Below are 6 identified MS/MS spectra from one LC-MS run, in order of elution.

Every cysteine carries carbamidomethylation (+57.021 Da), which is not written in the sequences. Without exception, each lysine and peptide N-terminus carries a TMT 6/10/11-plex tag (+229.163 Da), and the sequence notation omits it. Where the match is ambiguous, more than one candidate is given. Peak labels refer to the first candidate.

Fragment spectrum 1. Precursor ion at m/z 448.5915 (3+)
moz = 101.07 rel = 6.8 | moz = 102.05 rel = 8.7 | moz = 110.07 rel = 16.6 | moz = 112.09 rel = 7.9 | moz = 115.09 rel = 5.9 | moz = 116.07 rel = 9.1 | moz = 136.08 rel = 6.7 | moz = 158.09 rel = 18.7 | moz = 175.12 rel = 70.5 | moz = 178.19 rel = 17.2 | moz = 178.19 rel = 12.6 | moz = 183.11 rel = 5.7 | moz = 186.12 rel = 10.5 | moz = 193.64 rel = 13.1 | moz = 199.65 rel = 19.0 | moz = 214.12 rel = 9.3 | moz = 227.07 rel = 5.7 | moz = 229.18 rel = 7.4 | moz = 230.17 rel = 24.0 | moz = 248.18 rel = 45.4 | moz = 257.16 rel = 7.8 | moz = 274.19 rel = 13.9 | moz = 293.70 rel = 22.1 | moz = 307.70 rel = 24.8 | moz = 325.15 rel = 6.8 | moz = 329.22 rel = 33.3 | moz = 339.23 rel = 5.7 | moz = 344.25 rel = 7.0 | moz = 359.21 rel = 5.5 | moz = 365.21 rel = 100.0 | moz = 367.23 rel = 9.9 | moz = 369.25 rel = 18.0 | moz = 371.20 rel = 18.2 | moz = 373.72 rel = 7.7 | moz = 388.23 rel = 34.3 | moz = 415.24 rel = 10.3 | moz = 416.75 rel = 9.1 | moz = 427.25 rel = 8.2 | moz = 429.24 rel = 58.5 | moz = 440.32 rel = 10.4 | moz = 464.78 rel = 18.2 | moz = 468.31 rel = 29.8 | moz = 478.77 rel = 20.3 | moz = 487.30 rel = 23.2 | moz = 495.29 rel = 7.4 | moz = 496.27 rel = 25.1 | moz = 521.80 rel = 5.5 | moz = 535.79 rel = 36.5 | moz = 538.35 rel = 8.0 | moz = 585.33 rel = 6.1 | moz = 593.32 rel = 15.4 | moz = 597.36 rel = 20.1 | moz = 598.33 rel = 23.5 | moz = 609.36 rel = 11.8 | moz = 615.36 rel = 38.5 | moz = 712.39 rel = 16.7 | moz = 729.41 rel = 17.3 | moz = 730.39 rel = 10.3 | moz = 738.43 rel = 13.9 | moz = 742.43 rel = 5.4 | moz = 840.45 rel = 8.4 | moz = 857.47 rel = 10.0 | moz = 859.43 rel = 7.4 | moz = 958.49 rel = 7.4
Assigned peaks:
- y1, 175.12
- y2, 274.19
- y3, 388.23
- y4, 487.30
- y5, 615.36
- y6, 730.39
- y7, 859.43
- y8, 958.49
- b1++, 193.64
- b3++, 307.70
- b4, 729.41
- b4++, 365.21
- b5, 857.47
- b5++, 429.24
- b6++, 478.77
- b7++, 535.79
- b8++, 585.33
- y1-NH3, 158.09
- y2-NH3, 257.16
- y3-NH3, 371.20
- y5-NH3, 598.33
- b2-NH3, 468.31
- b3-NH3, 597.36
- b4-NH3, 712.39
- b5-NH3, 840.45
- internal VN-CO, 186.12
- internal VN, 214.12
- immonium Q, 101.07
- immonium E, 102.05
- immonium R-NH3, 112.09
- cleaved tag, 230.17
Hits:
1) RVEDQVNVR, probability 0.99

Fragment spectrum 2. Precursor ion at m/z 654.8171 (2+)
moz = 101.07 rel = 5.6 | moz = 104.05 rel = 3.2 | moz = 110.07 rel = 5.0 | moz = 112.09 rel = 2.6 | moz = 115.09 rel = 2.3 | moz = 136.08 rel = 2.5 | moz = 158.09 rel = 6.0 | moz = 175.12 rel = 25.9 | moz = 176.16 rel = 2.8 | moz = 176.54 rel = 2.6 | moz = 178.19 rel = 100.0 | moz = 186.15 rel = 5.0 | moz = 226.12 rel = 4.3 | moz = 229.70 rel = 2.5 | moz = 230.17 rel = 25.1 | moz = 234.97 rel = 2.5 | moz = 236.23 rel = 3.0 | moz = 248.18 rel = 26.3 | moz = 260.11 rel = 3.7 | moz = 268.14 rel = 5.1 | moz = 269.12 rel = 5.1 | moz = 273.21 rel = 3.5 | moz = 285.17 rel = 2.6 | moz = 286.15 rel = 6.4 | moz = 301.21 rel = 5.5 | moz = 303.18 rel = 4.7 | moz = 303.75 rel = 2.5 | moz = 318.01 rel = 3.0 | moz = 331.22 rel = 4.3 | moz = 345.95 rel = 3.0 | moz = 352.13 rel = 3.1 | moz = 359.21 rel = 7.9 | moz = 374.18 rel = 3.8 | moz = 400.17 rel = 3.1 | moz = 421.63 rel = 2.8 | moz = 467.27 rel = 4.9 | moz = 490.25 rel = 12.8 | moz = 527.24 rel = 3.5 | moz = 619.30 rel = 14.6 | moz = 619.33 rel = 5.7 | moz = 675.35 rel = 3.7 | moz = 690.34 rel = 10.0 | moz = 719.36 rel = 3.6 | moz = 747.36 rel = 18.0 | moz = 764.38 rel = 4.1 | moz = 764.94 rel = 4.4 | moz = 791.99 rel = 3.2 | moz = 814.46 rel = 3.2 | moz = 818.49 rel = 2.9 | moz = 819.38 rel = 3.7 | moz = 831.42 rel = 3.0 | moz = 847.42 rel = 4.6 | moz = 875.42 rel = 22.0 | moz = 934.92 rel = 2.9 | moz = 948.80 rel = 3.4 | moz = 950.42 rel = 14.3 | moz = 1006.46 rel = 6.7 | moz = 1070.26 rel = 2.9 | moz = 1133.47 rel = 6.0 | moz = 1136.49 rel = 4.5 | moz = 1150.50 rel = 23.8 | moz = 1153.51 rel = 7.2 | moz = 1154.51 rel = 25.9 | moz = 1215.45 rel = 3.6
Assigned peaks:
- y1, 175.12
- y2, 303.18
- y5, 690.34
- y6, 819.38
- y7, 950.42
- b1, 359.21
- b2, 490.25
- b3, 619.30
- b4, 747.36
- b5, 875.42
- b6, 1006.46
- y1-NH3, 158.09
- y2-H2O, 285.17
- y2-NH3, 286.15
- a1, 331.22
- a4, 719.36
- a5, 847.42
- immonium Q, 101.07
- immonium M, 104.05
- immonium R-NH3, 112.09
- cleaved tag, 230.17
Hits:
1) EMEQQMQR, probability 0.99

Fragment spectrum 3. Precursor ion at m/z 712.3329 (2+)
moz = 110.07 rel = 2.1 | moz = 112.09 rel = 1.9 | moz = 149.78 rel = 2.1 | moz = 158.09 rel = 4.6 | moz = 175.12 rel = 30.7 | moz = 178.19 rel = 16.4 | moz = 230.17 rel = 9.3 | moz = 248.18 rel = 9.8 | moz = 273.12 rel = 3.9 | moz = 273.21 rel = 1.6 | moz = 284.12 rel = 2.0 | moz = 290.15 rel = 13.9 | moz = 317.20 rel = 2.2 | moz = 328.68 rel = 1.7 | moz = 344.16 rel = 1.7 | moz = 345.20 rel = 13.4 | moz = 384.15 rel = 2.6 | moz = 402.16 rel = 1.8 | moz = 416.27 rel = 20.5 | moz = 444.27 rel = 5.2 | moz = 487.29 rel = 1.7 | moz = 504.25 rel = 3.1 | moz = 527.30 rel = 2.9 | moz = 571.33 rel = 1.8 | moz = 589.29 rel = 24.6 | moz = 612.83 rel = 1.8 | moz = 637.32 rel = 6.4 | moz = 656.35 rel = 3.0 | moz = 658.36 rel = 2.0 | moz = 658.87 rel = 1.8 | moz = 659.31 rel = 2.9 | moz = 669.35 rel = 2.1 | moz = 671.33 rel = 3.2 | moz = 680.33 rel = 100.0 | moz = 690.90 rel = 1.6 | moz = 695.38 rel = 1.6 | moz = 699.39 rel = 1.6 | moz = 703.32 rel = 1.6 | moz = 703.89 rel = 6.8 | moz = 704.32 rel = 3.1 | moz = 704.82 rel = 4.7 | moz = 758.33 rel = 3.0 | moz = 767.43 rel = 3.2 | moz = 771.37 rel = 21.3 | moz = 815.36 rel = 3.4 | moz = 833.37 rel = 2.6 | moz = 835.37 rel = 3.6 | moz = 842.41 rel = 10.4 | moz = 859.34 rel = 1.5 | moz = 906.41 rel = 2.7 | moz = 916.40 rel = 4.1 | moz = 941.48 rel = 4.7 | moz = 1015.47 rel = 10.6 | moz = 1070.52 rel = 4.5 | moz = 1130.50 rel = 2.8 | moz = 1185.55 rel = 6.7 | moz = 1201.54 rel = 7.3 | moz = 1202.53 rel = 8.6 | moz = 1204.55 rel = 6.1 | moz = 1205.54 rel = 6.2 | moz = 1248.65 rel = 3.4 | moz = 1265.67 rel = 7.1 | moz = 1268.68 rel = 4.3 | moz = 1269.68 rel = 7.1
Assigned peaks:
- y1, 175.12
- y2, 290.15
- y5, 589.29
- y6, 704.32
- y7, 833.37
- b1, 345.20
- b2, 444.27
- b5, 835.37
- b6, 906.41
- y1-NH3, 158.09
- y2-NH3, 273.12
- y3-NH3, 402.16
- y7-H2O, 815.36
- y8-CH4SO, 916.40
- y9-CH4SO, 1015.47
- b3-CH4SO, 527.30
- b4-CH4SO, 656.35
- b5-CH4SO, 771.37
- b6-CH4SO, 842.41
- b7-CH4SO, 941.48
- b8-CH4SO, 1070.52
- b9-CH4SO, 1185.55
- a1, 317.20
- a2, 416.27
- parent-CH4SO++, 680.33
- parent-H2O++, 703.32
- immonium R-NH3, 112.09
- cleaved tag, 230.17
Hits:
1) DVM[Oxidation]EDAVEDR, probability 0.99

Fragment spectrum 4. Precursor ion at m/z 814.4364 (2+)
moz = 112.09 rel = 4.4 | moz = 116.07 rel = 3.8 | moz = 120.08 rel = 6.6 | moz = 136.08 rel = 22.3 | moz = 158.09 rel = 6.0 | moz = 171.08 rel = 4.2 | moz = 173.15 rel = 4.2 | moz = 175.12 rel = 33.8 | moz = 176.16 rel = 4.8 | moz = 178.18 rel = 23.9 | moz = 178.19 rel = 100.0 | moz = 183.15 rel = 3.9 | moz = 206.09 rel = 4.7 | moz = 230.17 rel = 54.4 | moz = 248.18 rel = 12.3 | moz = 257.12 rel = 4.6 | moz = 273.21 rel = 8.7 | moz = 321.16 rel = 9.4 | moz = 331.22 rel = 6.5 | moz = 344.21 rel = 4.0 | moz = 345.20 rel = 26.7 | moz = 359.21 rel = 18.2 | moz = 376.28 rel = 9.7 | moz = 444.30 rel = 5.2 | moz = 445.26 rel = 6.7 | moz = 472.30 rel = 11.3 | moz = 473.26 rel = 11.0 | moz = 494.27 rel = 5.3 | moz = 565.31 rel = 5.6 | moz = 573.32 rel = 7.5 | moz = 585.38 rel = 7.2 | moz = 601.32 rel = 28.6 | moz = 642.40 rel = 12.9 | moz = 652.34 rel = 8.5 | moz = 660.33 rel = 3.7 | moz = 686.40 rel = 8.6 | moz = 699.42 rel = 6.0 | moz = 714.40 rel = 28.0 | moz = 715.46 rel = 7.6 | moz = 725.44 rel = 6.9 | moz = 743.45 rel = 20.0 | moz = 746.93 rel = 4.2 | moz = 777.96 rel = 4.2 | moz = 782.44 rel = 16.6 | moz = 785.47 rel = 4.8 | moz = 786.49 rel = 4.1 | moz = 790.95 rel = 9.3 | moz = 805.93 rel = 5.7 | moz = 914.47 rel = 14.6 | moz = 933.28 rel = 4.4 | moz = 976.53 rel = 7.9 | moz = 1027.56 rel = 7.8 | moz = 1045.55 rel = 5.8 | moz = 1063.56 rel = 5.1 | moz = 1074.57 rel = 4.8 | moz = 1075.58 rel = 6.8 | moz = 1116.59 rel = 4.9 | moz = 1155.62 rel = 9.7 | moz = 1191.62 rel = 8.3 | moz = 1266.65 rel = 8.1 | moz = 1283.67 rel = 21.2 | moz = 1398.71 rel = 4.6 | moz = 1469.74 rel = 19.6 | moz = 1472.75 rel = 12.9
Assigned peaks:
- y1, 175.12
- y4, 494.27
- y5, 565.31
- y6, 652.34
- y8, 914.47
- y9, 1027.56
- y10, 1155.62
- y11, 1283.67
- b1, 345.20
- b2, 473.26
- b3, 601.32
- b4, 714.40
- b6, 976.53
- b7, 1063.56
- b9, 1191.62
- y1-NH3, 158.09
- y2-NH3, 321.16
- y11-NH3, 1266.65
- b7-H2O, 1045.55
- b8-H2O, 1116.59
- a2, 445.26
- a3, 573.32
- a4, 686.40
- parent-NH3++, 805.93
- immonium R-NH3, 112.09
- immonium Y, 136.08
- cleaved tag, 230.17
Hits:
1) DQQLVYSAGVYR, probability 0.99

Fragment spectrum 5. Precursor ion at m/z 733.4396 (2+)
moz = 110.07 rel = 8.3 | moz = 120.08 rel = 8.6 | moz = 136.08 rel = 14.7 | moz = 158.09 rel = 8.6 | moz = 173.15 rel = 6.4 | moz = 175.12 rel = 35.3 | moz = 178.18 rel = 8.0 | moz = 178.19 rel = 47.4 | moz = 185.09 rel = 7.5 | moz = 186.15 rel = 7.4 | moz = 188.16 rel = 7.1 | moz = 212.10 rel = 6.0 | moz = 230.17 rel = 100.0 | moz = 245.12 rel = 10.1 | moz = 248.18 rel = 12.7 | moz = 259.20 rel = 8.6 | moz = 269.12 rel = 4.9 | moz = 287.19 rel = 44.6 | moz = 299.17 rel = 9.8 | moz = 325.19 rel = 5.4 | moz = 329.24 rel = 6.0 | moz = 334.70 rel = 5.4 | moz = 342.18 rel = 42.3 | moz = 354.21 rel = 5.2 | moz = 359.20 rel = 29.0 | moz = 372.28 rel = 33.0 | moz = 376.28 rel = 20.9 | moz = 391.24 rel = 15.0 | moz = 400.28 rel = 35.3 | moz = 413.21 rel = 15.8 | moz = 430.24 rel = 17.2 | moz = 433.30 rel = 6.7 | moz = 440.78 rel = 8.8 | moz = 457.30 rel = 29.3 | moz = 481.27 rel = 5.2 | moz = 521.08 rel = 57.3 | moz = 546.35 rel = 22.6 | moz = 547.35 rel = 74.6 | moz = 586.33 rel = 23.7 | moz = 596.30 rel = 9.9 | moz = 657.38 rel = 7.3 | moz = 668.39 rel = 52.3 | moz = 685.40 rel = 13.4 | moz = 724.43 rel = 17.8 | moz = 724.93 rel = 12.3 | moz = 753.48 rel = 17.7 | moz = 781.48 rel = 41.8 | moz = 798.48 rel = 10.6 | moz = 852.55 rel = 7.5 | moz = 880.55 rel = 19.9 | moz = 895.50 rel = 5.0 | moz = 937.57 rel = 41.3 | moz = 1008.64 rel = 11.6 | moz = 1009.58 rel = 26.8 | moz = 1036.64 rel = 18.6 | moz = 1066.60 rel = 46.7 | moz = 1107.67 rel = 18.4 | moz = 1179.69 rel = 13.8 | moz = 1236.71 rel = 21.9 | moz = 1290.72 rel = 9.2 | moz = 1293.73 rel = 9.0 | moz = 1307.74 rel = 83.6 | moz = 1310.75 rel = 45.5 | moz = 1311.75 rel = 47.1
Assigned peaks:
- y1, 175.12
- y3, 359.20
- y4, 430.24
- y6, 586.33
- y7, 685.40
- y8, 798.48
- y10, 1009.58
- y11, 1066.60
- y12, 1179.69
- b1, 287.19
- b2, 400.28
- b3, 457.30
- b5, 668.39
- b6, 781.48
- b7, 880.55
- b8, 937.57
- b9, 1036.64
- b10, 1107.67
- y1-NH3, 158.09
- y2-NH3, 245.12
- y3-NH3, 342.18
- y4-NH3, 413.21
- y9-NH3, 895.50
- a1, 259.20
- a2, 372.28
- a6, 753.48
- a7, 852.55
- a9, 1008.64
- parent-H2O++, 724.43
- parent-NH3++, 724.93
- internal PS, 185.09
- internal PN, 212.10
- internal GPN, 269.12
- internal PNL, 325.19
- internal PNLVG, 481.27
- cleaved tag, 230.17
Hits:
1) GLGPNLVGVAPSR, probability 0.99

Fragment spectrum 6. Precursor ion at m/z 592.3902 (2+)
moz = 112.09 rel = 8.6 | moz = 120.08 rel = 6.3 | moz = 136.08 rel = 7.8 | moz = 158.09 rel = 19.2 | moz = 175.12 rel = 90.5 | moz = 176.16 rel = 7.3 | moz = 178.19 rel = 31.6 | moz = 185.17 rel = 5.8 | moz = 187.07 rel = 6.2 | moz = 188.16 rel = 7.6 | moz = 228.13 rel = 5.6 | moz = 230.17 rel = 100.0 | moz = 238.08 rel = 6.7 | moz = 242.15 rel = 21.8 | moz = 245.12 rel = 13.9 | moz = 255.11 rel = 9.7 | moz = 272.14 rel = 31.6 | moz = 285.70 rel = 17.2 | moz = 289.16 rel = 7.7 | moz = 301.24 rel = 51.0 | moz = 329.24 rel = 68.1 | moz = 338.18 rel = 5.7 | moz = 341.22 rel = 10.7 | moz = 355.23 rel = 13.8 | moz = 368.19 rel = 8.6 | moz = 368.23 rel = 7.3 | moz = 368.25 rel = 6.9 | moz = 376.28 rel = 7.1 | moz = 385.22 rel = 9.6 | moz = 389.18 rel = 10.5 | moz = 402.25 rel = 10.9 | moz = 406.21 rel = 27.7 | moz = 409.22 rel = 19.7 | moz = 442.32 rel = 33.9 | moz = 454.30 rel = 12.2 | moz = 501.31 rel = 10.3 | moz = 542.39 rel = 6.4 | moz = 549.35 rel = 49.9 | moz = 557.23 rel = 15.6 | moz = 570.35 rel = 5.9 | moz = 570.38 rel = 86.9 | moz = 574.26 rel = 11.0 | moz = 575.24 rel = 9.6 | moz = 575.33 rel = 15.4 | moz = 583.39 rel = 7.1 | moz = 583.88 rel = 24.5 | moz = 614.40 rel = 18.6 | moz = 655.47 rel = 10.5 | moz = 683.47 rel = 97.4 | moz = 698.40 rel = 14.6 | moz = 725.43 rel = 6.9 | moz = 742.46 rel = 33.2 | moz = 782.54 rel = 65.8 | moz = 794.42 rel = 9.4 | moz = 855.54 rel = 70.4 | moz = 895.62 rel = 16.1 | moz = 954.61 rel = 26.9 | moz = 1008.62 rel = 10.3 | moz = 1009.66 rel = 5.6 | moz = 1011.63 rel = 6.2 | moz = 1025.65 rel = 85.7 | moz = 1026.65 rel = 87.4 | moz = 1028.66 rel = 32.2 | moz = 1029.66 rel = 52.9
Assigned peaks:
- y1, 175.12
- y2, 289.16
- y3, 402.25
- y4, 501.31
- y5, 614.40
- y6, 742.46
- y7, 855.54
- b1, 329.24
- b2, 442.32
- b3, 570.38
- b4, 683.47
- b5, 782.54
- b6, 895.62
- b7, 1009.66
- y1-NH3, 158.09
- y2-NH3, 272.14
- y3-NH3, 385.22
- y6-NH3, 725.43
- a1, 301.24
- a3, 542.39
- a4, 655.47
- parent-H2O++, 583.39
- parent-NH3++, 583.88
- internal IN, 228.13
- internal IQ, 242.15
- internal QIV, 341.22
- internal IQI, 355.23
- internal IQIV, 454.30
- immonium R-NH3, 112.09
- cleaved tag, 230.17
Hits:
1) VIQIVINR, probability 0.99

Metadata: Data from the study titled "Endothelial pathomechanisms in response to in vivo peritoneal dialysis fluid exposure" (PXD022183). Source organism: Homo sapiens. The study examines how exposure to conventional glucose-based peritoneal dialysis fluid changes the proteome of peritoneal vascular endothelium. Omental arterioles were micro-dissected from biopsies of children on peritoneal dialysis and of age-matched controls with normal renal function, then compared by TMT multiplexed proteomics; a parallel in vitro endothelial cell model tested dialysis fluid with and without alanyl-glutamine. Micro-dissected arteriolar rings lysed in urea/thiourea/CHAPS buffer, FASP tryptic digestion, TMT 10-plex labelling, pooled, high-pH reverse-phase offline fractionation, low-pH nano-LC-MS/MS with data-dependent top-15 HCD on Orbitrap. Digestion protease: trypsin. Setup: Q Exactive, HCD.